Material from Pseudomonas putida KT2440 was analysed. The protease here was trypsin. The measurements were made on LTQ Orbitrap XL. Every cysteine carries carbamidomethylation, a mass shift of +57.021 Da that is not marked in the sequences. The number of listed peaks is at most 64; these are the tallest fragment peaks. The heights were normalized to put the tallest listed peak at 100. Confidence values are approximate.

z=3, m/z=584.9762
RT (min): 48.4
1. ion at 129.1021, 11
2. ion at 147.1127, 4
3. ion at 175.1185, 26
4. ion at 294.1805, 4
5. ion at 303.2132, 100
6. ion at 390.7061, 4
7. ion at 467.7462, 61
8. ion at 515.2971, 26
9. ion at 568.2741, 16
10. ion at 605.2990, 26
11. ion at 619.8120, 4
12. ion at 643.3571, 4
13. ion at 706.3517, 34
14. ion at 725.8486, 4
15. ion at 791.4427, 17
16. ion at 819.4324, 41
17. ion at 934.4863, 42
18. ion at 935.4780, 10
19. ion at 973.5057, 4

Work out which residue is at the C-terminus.
R, arginine.

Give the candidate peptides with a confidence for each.
1. RIYGDTIPGHQPDKR - 99%

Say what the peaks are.
m/z 175.1185: y1
m/z 303.2132: y2
m/z 515.2971: y4
m/z 643.3571: y5
m/z 390.7061: y6++
m/z 934.4863: y8
m/z 467.7462: y8++
m/z 605.2990: b5
m/z 706.3517: b6
m/z 819.4324: b7
m/z 973.5057: b9
m/z 619.8120: b11++
m/z 725.8486: b13++
m/z 791.4427: a7

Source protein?
Glutarate-semialdehyde dehydrogenase (davD, Q88RC0), residues 125 to 139.

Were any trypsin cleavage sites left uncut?
Missed cleavage count: 2; located after R1 and K14.